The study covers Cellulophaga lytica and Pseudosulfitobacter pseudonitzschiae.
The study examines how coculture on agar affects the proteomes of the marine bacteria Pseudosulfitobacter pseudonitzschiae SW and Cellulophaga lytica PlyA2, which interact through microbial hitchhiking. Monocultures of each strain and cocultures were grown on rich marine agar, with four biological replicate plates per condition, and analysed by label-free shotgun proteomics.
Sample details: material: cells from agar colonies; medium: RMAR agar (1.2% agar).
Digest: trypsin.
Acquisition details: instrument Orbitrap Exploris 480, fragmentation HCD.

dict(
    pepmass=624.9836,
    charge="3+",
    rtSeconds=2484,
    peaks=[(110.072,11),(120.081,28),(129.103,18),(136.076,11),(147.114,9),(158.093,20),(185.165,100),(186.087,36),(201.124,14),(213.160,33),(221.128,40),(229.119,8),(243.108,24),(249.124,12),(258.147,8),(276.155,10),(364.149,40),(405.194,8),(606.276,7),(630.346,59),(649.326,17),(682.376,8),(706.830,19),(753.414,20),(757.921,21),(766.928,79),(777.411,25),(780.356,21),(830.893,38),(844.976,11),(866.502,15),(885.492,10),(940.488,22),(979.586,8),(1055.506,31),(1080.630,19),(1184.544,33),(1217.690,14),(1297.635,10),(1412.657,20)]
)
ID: LVTFDLEDYFPKEEK [near certain, 99%]
Modified residues: none
Theoretical neutral mass: 1871.9193 Da
Mass error: +5.2 ppm
Explained intensity: 68%
Backbone bonds with an ion: 12 of 14
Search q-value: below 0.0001
Protein match: DUF2480 family protein (Celly_1519, F0R9L1)
Position in protein: 16-30
Identified fragments:
120.081	immonium F
129.103	y1-H2O
136.076	immonium Y
147.114	y1
185.165	a2
201.124	internal VT
213.160	b2
221.128	internal TF-CO
229.119	internal DL
249.124	internal TF
258.147	y2-H2O
276.155	y2
364.149	internal TFD
405.194	y3
630.346	y5
649.326	y10^2
706.830	y11^2
777.411	y6
780.356	y12^2
830.893	y13^2
940.488	y7
1055.506	y8
1184.544	y9
1297.635	y10
1412.657	y11